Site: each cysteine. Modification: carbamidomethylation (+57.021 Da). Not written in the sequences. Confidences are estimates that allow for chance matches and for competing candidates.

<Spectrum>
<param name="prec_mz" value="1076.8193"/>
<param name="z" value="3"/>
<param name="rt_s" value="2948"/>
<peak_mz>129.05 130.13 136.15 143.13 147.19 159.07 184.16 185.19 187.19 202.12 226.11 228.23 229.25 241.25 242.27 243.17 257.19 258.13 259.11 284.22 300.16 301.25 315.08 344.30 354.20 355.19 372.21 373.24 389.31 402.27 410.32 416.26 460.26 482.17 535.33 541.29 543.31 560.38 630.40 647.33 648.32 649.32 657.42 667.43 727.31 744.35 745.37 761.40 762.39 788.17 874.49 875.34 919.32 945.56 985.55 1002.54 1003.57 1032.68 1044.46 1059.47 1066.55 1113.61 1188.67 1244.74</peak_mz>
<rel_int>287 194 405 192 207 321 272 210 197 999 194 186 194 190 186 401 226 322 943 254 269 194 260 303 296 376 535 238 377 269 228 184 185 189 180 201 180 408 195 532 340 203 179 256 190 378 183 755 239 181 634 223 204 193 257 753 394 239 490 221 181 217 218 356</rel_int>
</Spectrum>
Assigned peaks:
- 147.19: y_1 +K
- 389.31: y_3 +NQ
- 560.38: y_5 +GN
- 647.33: y_6 +S
- 761.40: y_7 +N
- 874.49: y_8 +L
- 945.56: y_9 +A
- 1002.54: y_10 +G
- 1244.74: y_12 +NQ
- 202.12: b_2 +NS
- 259.11: b_3 +G
- 372.21: b_4 +L
- 535.33: b_5 +Y
- 1066.55: b_9
- 257.19: y_2-H2O
- 543.31: y_5-NH3
- 744.35: y_7-NH3
- 985.55: y_10-NH3
- 1113.61: y_11-NH3
- 184.16: b_2-H2O
- 354.20: b_4-H2O
- 355.19: b_4-NH3
- 136.15: imm(Y)
- 159.07: imm(W)
- 745.37: y_7-NH3+i
- 762.39: y_7+i
- 875.34: y_8+i
- 1003.57: y_10+i
First choice: NSGLYMDVWNSSMSNGAGINQGALNSGNNQK - good
Intensity explained: 57% | Cleavages seen: 14 of 30 | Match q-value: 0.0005 | Measured neutral mass: 3227.436 Da

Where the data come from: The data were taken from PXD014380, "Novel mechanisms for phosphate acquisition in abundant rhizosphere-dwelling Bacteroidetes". The biological source of the sample is Flavobacterium sp. 316. The sample: strain: DSM2064 (UW101); treatment: phosphate replete; dose: 1.4 mM KH2PO4; medium: Minimal A medium with glucose. The protease here was trypsin. MS/MS acquired on Orbitrap Fusion ETD. Fragment masses are of low resolution, good to about 0.5 m/z.